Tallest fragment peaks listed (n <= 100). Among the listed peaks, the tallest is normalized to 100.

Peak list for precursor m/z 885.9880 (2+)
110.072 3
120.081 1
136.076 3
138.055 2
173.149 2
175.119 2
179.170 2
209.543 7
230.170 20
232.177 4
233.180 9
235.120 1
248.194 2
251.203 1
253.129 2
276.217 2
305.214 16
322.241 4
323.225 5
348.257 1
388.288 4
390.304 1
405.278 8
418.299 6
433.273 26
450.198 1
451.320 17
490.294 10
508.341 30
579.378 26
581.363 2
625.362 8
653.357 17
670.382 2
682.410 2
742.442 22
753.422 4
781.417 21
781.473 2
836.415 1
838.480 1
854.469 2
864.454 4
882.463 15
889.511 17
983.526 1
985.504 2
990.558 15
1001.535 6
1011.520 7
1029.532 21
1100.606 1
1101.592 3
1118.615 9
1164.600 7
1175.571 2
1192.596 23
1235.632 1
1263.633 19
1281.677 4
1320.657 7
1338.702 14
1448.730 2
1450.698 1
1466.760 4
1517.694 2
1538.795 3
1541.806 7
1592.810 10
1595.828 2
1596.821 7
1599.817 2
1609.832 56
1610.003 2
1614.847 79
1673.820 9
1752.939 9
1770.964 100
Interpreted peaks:
451.320: y1
508.341: y2
579.378: y3
742.442: y4
889.511: y5
990.558: y6
1118.615: y7
1281.677: y8
1338.702: y9
433.273: b1
490.294: b2
653.357: b3
781.417: b4
882.463: b5
1029.532: b6
1192.596: b7
1263.633: b8
1320.657: b9
1100.606: y7-H2O
1101.592: y7-NH3
864.454: b5-H2O
1011.520: b6-H2O
1175.571: b7-NH3
405.278: a1
625.362: a3
753.422: a4
854.469: a5
1001.535: a6
1164.600: a7
1235.632: a8
1770.964: precursor
450.198: internal GYQT
120.081: immonium F
136.076: immonium Y
305.214: whole tag
Sequence: (tmtpro)-QGYQTFYAGK(tmtpro) (0.99)
Mods: a TMTpro tag on the N-terminus and a TMTpro tag on K10
Calculated mass: 1769.9598 Da
Precursor error: +0.9 ppm
Explained intensity: 63%
Backbone bonds with an ion: 9 of 9
Source protein: N-acetylglucosamine-6-sulfatase (LOC103051498, A0A9F2QXQ4)
Position in protein: 76-85
Taxon: Python bivittatus
Neutral mass: 1769.961 Da

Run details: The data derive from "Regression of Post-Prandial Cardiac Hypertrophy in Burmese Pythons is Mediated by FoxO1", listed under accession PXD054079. Sample source (organism): Python bivittatus. The digestion used trypsin. Which instrument? Q Exactive HF-X. Peaks come from MaxQuant's processed lists, in which most multiply charged fragments are given as 1+.